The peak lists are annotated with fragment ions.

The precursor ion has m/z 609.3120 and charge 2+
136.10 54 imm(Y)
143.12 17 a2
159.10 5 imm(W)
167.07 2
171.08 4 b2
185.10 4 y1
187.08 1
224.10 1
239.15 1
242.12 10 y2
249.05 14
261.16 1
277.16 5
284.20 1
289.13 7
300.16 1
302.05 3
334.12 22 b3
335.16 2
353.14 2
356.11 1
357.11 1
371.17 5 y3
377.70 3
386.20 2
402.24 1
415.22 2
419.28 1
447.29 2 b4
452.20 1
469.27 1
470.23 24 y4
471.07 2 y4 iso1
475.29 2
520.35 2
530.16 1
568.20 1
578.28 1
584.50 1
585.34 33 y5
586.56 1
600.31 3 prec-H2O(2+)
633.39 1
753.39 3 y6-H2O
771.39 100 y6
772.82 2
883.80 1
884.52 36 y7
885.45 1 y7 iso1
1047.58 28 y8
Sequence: GIYLWDVEGR(+10.01) - very high, 99%
Formula: C50[13C]6H82N10[15N]4O16 | Cleavages seen: 8 of 9 | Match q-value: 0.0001 | Protein match: Ornithine aminotransferase, mitochondrial (OAT, P04181) | Residues: 67-76 | Taxon: Homo sapiens | Order not shown by the fragments: G1-I2

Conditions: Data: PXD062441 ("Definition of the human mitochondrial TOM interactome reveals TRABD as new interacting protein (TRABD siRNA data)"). The sample derives from Homo sapiens. The study maps the human mitochondrial TOM complex interactome and identifies TRABD as a new interactor. In this dataset, HEK293 cells were treated with TRABD siRNA or non-targeting siRNA, SILAC labelled, and lysates were mixed to measure the effect of TRABD knockdown on the cellular proteome, in four biological replicates with a label switch. Experimental condition: strain: HEK293 Flp-In T-REx; material: whole cell lysate; medium: SILAC DMEM high glucose with 10% dialyzed FBS; time: 72 h after siRNA transfection; silac mix: TRABD siRNA versus non-targeting siRNA. Protease used: trypsin. The instrument in this experiment was Orbitrap Ascend; ions were fragmented by HCD. Expect fragment mass errors of up to 0.5 m/z.